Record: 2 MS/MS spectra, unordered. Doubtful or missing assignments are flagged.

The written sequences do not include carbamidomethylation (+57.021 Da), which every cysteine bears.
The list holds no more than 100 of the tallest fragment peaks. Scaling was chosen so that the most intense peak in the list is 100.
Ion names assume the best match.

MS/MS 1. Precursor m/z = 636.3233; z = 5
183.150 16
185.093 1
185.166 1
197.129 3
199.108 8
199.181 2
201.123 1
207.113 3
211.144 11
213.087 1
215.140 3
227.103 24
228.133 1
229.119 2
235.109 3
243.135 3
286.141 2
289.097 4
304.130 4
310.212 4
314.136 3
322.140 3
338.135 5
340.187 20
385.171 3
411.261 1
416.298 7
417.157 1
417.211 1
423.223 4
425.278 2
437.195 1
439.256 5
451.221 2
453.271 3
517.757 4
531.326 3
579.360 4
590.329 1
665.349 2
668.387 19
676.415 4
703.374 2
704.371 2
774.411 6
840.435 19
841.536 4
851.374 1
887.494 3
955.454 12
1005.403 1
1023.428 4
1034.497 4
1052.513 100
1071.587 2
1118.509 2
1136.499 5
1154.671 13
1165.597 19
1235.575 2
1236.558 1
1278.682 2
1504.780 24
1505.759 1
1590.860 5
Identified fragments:
- 416.298: y3
- 531.326: y4
- 668.387: y5
- 840.435: y7
- 955.454: y8
- 1052.513: y9
- 1165.597: y10
- 1278.682: y11
- 704.371: y12++
- 1504.780: y13
- 235.109: b2
- 322.140: b3
- 851.374: b7
- 1023.428: b9
- 1136.499: b10
- 1235.575: b11
- 1034.497: y9-H2O
- 517.757: y9-H2O++
- 304.130: b3-H2O
- 417.211: b4-H2O
- 1005.403: b9-H2O
- 1118.509: b10-H2O
- 207.113: a2
- 183.150: int. PI-CO
- 185.093: int. PD-CO
- 197.129: int. VP
- 199.108: int. EP-CO
- 201.123: int. SI
- 211.144: int. PI
- 213.087: int. PD
- 215.140: int. EI-CO
- 227.103: int. EP
- 229.119: int. VE
- 243.135: int. EI
- 286.141: int. N[Deamidated]GI
- 289.097: int. CQ
- 310.212: int. IVP
- 340.187: int. PEI
- 417.157: int. CQQ
- 439.256: int. PIVE
- 453.271: int. PEIL
- 665.349: int. PIVEPE
Interpretation: YASICQQN[Deamidated]GIVPIVEPEILPDGDHDLKR (95%)
Molecular formula: C139H221N37O46S
Error: -0.3 ppm
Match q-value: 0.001

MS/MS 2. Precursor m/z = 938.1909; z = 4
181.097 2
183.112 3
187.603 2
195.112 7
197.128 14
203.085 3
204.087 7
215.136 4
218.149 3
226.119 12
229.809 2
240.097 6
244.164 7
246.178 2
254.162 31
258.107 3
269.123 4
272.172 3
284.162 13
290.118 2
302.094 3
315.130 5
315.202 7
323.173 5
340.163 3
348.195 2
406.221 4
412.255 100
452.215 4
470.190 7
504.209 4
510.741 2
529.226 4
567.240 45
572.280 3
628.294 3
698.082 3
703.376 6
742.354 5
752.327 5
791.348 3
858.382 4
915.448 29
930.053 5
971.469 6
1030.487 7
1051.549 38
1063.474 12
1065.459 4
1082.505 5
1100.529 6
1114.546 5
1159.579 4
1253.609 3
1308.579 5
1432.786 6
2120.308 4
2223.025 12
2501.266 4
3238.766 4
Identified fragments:
- 218.149: y2
- 315.202: y3
- 412.255: y4
- 703.376: y6
- 915.448: y8
- 1030.487: y9
- 2223.025: y19
- 529.226: b6
- 628.294: b7
- 858.382: b9
- 971.469: b10
- 1082.505: b11-H2O
- 195.112: int. PP
- 197.128: int. TL-H2O
- 215.136: int. TL
- 226.119: int. PQ
- 240.097: int. EQ-H2O
- 258.107: int. EQ
- 315.130: int. EQG
- 323.173: int. PPQ
- 452.215: int. PPQE
- 470.190: int. PQED
- 504.209: int. PDYQ
- 567.240: int. PPQED
- 742.354: int. PSWQKD
Interpretation: VGAN[Deamidated]GEVETLEQGELPPQEDPSWQKDPDYQPPAK (80%); alternatively another sequence or form (20%)

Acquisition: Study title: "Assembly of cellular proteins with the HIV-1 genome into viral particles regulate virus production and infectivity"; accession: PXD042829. The sample comes from Homo sapiens. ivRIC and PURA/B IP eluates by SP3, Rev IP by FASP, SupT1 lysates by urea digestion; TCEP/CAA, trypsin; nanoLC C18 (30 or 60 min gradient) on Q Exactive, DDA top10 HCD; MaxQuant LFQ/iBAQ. Digestion enzyme: trypsin. MS used: Q Exactive. Peaks come from MaxQuant's processed lists, in which most multiply charged fragments are given as 1+.